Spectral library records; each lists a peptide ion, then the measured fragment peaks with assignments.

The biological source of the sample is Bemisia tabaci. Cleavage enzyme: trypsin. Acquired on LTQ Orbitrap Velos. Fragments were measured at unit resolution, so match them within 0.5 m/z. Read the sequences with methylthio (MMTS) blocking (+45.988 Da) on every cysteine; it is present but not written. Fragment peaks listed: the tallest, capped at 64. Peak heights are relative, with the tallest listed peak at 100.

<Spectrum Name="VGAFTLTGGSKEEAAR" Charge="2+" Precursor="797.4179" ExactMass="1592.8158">
<MZ>317.4 359.5 413.4 424.5 446.4 458.4 472.4 503.5 526.2 543.3 544.3 559.8 571.2 575.2 589.2 601.5 610.5 654.3 655.4 672.3 674.6 683.8 684.5 703.3 704.3 710.5 719.5 720.5 729.3 730.3 747.8 748.5 752.6 761.4 766.5 767.4 775.7 776.3 777.1 779.5 780.5 786.4 788.6 789.4 790.3 847.4 848.3 889.1 904.3 905.3 906.4 972.4 1005.3 1006.3 1007.4 1087.6 1118.4 1119.4 1120.5 1148.4 1219.4 1220.4 1277.5 1278.5</MZ>
<I>5 5 4 6 13 6 6 5 5 5 5 7 12 10 6 6 24 7 4 8 5 19 11 8 4 5 16 5 5 4 12 22 6 6 6 6 12 5 5 20 8 5 92 17 10 25 7 5 81 33 6 5 100 45 12 8 32 18 5 5 18 11 7 5</I>
<label>"" "" "" "" "y4" "" "" "" "" "" "" "y11²⁺" "b6-H2O" "y5" "b6" "" "y12²⁺" "" "" "b7-H2O" "" "y13²⁺" "" "y6" "y6+i" "" "y14²⁺" "" "b8-H2O" "" "y15²⁺" "" "" "" "" "" "" "a9" "" "" "" "b9-H2O" "parent-H2O²⁺" "" "" "y8" "y8+i" "" "y9" "y9+i" "" "" "y10" "y10+i" "" "" "y11" "y11+i" "" "b12" "y12" "y12+i" "b13" "b13+i"</label>
</Spectrum>
Estimated probability: 99%